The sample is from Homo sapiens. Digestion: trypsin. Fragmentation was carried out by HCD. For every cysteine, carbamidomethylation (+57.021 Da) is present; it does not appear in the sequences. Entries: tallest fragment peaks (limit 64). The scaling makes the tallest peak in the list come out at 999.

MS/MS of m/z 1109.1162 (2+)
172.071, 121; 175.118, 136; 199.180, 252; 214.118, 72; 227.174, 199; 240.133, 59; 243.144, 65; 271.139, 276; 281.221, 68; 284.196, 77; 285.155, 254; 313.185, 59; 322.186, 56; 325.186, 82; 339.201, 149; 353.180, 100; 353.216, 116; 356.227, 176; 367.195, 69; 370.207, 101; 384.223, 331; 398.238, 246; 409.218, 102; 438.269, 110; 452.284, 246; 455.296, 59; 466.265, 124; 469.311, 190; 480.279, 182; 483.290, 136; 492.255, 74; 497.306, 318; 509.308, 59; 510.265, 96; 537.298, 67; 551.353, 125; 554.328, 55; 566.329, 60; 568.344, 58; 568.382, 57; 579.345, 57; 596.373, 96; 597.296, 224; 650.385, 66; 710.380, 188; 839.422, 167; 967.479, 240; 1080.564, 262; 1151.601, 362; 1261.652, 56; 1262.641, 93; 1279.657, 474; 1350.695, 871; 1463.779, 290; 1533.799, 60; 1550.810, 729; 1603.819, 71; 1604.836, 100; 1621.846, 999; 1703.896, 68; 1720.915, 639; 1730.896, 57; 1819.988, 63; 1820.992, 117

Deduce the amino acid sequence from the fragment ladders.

Precursor at m/z 1109.1162 and 2+, hence neutral mass 2216.218 Da.

For the y series, read from the C-terminus and start from water plus a proton (19.018):
y1 175.118: +156.100 = R
y2 322.186: +147.068 = F
y3 409.218: +87.032 = S
y4 510.265: +101.047 = T
y5 597.296: +87.031 = S
y6 710.380: +113.084 = L/I
y7 839.422: +129.042 = E
y8 967.479: +128.057 = Q
y9 1080.564: +113.085 = L/I
y10 1151.601: +71.037 = A
y11 1279.657: +128.056 = Q
y12 1350.695: +71.038 = A
y13 1463.779: +113.084 = L/I
y14 1550.810: +87.031 = S
y15 1621.846: +71.036 = A
y16 1720.915: +99.069 = V
y17 1819.988: +99.073 = V
From the final y ion to the full peptide (MH+): 397.24 = a gap, left open

b series | from N-terminus | start H+ (1.007):
b2 227.174: +226.167 = maybe L/I + L/I
b3 284.196: +57.022 = G
b4 398.238: +114.042 = N
b5 497.306: +99.068 = V
b6 596.373: +99.067 = V

Sequence with mass gaps: (226.167 Da)GNVVASLAQALQELSTSFR. Read L as L or I.

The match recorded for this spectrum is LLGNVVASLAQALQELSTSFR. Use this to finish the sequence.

LL accounts for the 226.167 gap (calc. 226.168).
Total: 2216.216 Da calculated, 2216.218 Da from the precursor.

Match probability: 0.99
Marked peaks: 1621.846 y15; 1350.695 y12; 1550.810 y14; 1720.915 y16; 1279.657 y11; 1151.601 y10; 384.223 internal-LGNV; 497.306 b5; 1463.779 y13; 271.139 internal-GNV; 1080.564 y9; 285.155 internal-LGN; 199.180 a2; 398.238 b4; 967.479 y8; 597.296 y5; 227.174 b2; 469.311 a5; 710.380 y6; 480.279 b5-NH3; 839.422 y7; 175.118 y1; 172.071 internal-GN; 1820.992 y17 M+1; 409.218 y3; 370.207 internal-GNVV; 510.265 y4; 596.373 b6; 1262.641 y11-NH3; 284.196 b3; 492.255 y4-H2O; 214.118 internal-NV; 1703.896 y16-NH3; 650.385 b7-NH3; 1819.988 y17; 313.185 internal-NVV; 579.345 b6-NH3; 568.382 a6; 322.186 y2; 1261.652 y11-H2O